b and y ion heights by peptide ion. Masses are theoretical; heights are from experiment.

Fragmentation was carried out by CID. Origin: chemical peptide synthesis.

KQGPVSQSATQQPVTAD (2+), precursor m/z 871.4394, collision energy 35
  mass_to_charge: 257.16 intensity: 2 annotation: b2+
  mass_to_charge: 306.13 intensity: 5 annotation: y3+
  mass_to_charge: 314.18 intensity: 1 annotation: b3+
  mass_to_charge: 405.20 intensity: 1 annotation: y4+
  mass_to_charge: 411.24 intensity: 1 annotation: b4+
  mass_to_charge: 442.24 intensity: 1 annotation: b9++
  mass_to_charge: 502.25 intensity: 66 annotation: y5+
  mass_to_charge: 510.30 intensity: 11 annotation: b5+
  mass_to_charge: 556.79 intensity: 1 annotation: b11++
  mass_to_charge: 597.34 intensity: 5 annotation: b6+
  mass_to_charge: 620.82 intensity: 4 annotation: b12++
  mass_to_charge: 630.31 intensity: 13 annotation: y6+
  mass_to_charge: 669.34 intensity: 3 annotation: b13++
  mass_to_charge: 718.88 intensity: 39 annotation: b14++
  mass_to_charge: 725.39 intensity: 20 annotation: b7+
  mass_to_charge: 758.37 intensity: 8 annotation: y7+
  mass_to_charge: 769.40 intensity: 40 annotation: b15++
  mass_to_charge: 804.92 intensity: 58 annotation: b16++
  mass_to_charge: 812.43 intensity: 7 annotation: b8+
  mass_to_charge: 859.42 intensity: 8 annotation: y8+
  mass_to_charge: 883.46 intensity: 13 annotation: b9+
  mass_to_charge: 930.45 intensity: 5 annotation: y9+
  mass_to_charge: 984.51 intensity: 15 annotation: b10+
  mass_to_charge: 1017.48 intensity: 9 annotation: y10+
  mass_to_charge: 1112.57 intensity: 32 annotation: b11+
  mass_to_charge: 1145.54 intensity: 4 annotation: y11+
  mass_to_charge: 1232.58 intensity: 8 annotation: y12+
  mass_to_charge: 1240.63 intensity: 100 annotation: b12+
  mass_to_charge: 1337.68 intensity: 1 annotation: b13+
  mass_to_charge: 1428.70 intensity: 1 annotation: y14+
  mass_to_charge: 1436.75 intensity: 7 annotation: b14+
  mass_to_charge: 1485.72 intensity: 4 annotation: y15+
  mass_to_charge: 1537.80 intensity: 1 annotation: b15+

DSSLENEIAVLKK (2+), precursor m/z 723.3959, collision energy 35
  mass_to_charge: 203.07 intensity: 1 annotation: b2+
  mass_to_charge: 275.21 intensity: 15 annotation: y2+
  mass_to_charge: 290.10 intensity: 5 annotation: b3+
  mass_to_charge: 336.24 intensity: 1 annotation: y6++
  mass_to_charge: 388.29 intensity: 32 annotation: y3+
  mass_to_charge: 403.18 intensity: 4 annotation: b4+
  mass_to_charge: 457.79 intensity: 3 annotation: y8++
  mass_to_charge: 487.36 intensity: 25 annotation: y4+
  mass_to_charge: 522.31 intensity: 9 annotation: y9++
  mass_to_charge: 532.22 intensity: 9 annotation: b5+
  mass_to_charge: 558.40 intensity: 43 annotation: y5+
  mass_to_charge: 578.85 intensity: 32 annotation: y10++
  mass_to_charge: 622.37 intensity: 65 annotation: y11++
  mass_to_charge: 646.27 intensity: 3 annotation: b6+
  mass_to_charge: 650.34 intensity: 9 annotation: b12++
  mass_to_charge: 665.88 intensity: 100 annotation: y12++
  mass_to_charge: 671.48 intensity: 40 annotation: y6+
  mass_to_charge: 775.31 intensity: 12 annotation: b7+
  mass_to_charge: 800.52 intensity: 23 annotation: y7+
  mass_to_charge: 888.39 intensity: 9 annotation: b8+
  mass_to_charge: 914.57 intensity: 90 annotation: y8+
  mass_to_charge: 959.43 intensity: 11 annotation: b9+
  mass_to_charge: 1043.61 intensity: 80 annotation: y9+
  mass_to_charge: 1058.50 intensity: 18 annotation: b10+
  mass_to_charge: 1156.69 intensity: 13 annotation: y10+
  mass_to_charge: 1171.58 intensity: 11 annotation: b11+
  mass_to_charge: 1243.73 intensity: 5 annotation: y11+
  mass_to_charge: 1299.68 intensity: 3 annotation: b12+
  mass_to_charge: 1330.76 intensity: 1 annotation: y12+

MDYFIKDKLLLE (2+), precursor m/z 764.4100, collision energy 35
  mass_to_charge: 247.07 intensity: 10 annotation: b2+
  mass_to_charge: 261.14 intensity: 20 annotation: y2+
  mass_to_charge: 374.23 intensity: 5 annotation: y3+
  mass_to_charge: 410.14 intensity: 31 annotation: b3+
  mass_to_charge: 457.21 intensity: 1 annotation: b7++
  mass_to_charge: 486.31 intensity: 6 annotation: y8++
  mass_to_charge: 487.31 intensity: 3 annotation: y4+
  mass_to_charge: 521.26 intensity: 1 annotation: b8++
  mass_to_charge: 557.21 intensity: 21 annotation: b4+
  mass_to_charge: 577.80 intensity: 8 annotation: b9++
  mass_to_charge: 615.41 intensity: 21 annotation: y5+
  mass_to_charge: 634.34 intensity: 31 annotation: b10++
  mass_to_charge: 641.38 intensity: 100 annotation: y10++
  mass_to_charge: 670.29 intensity: 20 annotation: b5+
  mass_to_charge: 690.88 intensity: 71 annotation: b11++
  mass_to_charge: 698.89 intensity: 13 annotation: y11++
  mass_to_charge: 730.43 intensity: 21 annotation: y6+
  mass_to_charge: 798.39 intensity: 4 annotation: b6+
  mass_to_charge: 858.53 intensity: 50 annotation: y7+
  mass_to_charge: 913.41 intensity: 14 annotation: b7+
  mass_to_charge: 971.61 intensity: 53 annotation: y8+
  mass_to_charge: 1041.51 intensity: 10 annotation: b8+
  mass_to_charge: 1118.68 intensity: 12 annotation: y9+
  mass_to_charge: 1154.59 intensity: 22 annotation: b9+
  mass_to_charge: 1267.68 intensity: 34 annotation: b10+
  mass_to_charge: 1281.75 intensity: 4 annotation: y10+
  mass_to_charge: 1380.76 intensity: 3 annotation: b11+
  mass_to_charge: 1396.77 intensity: 1 annotation: y11+

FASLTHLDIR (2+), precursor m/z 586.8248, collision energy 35
  mass_to_charge: 175.12 intensity: 7 annotation: y1+
  mass_to_charge: 219.11 intensity: 10 annotation: b2+
  mass_to_charge: 288.20 intensity: 100 annotation: y2+
  mass_to_charge: 306.14 intensity: 11 annotation: b3+
  mass_to_charge: 327.19 intensity: 15 annotation: y5++
  mass_to_charge: 329.17 intensity: 3 annotation: b6++
  mass_to_charge: 377.71 intensity: 10 annotation: y6++
  mass_to_charge: 403.23 intensity: 19 annotation: y3+
  mass_to_charge: 419.23 intensity: 5 annotation: b4+
  mass_to_charge: 434.26 intensity: 11 annotation: y7++
  mass_to_charge: 443.23 intensity: 6 annotation: b8++
  mass_to_charge: 477.77 intensity: 86 annotation: y8++
  mass_to_charge: 499.77 intensity: 4 annotation: b9++
  mass_to_charge: 513.29 intensity: 27 annotation: y9++
  mass_to_charge: 516.31 intensity: 26 annotation: y4+
  mass_to_charge: 520.28 intensity: 7 annotation: b5+
  mass_to_charge: 653.37 intensity: 59 annotation: y5+
  mass_to_charge: 657.34 intensity: 12 annotation: b6+
  mass_to_charge: 754.42 intensity: 76 annotation: y6+
  mass_to_charge: 770.42 intensity: 14 annotation: b7+
  mass_to_charge: 867.50 intensity: 18 annotation: y7+
  mass_to_charge: 885.45 intensity: 100 annotation: b8+
  mass_to_charge: 954.54 intensity: 26 annotation: y8+
  mass_to_charge: 998.53 intensity: 10 annotation: b9+
  mass_to_charge: 1025.57 intensity: 10 annotation: y9+

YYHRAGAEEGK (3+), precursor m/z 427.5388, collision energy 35
  mass_to_charge: 147.11 intensity: 1 annotation: y1+
  mass_to_charge: 167.09 intensity: 1 annotation: y3++
  mass_to_charge: 204.13 intensity: 19 annotation: y2+
  mass_to_charge: 231.61 intensity: 1 annotation: y4++
  mass_to_charge: 232.60 intensity: 1 annotation: b3++
  mass_to_charge: 310.65 intensity: 2 annotation: b4++
  mass_to_charge: 327.13 intensity: 8 annotation: b2+
  mass_to_charge: 331.16 intensity: 1 annotation: y7++
  mass_to_charge: 333.18 intensity: 4 annotation: y3+
  mass_to_charge: 346.17 intensity: 2 annotation: b5++
  mass_to_charge: 374.68 intensity: 3 annotation: b6++
  mass_to_charge: 409.21 intensity: 10 annotation: y8++
  mass_to_charge: 462.22 intensity: 1 annotation: y4+
  mass_to_charge: 464.19 intensity: 4 annotation: b3+
  mass_to_charge: 474.72 intensity: 11 annotation: b8++
  mass_to_charge: 477.74 intensity: 100 annotation: y9++
  mass_to_charge: 533.26 intensity: 2 annotation: y5+
  mass_to_charge: 539.24 intensity: 34 annotation: b9++
  mass_to_charge: 559.27 intensity: 27 annotation: y10++
  mass_to_charge: 567.75 intensity: 11 annotation: b10++
  mass_to_charge: 590.28 intensity: 3 annotation: y6+
  mass_to_charge: 620.29 intensity: 1 annotation: b4+
  mass_to_charge: 661.32 intensity: 2 annotation: y7+
  mass_to_charge: 691.33 intensity: 1 annotation: b5+
  mass_to_charge: 748.35 intensity: 1 annotation: b6+
  mass_to_charge: 817.42 intensity: 1 annotation: y8+
  mass_to_charge: 819.39 intensity: 1 annotation: b7+
  mass_to_charge: 948.43 intensity: 1 annotation: b8+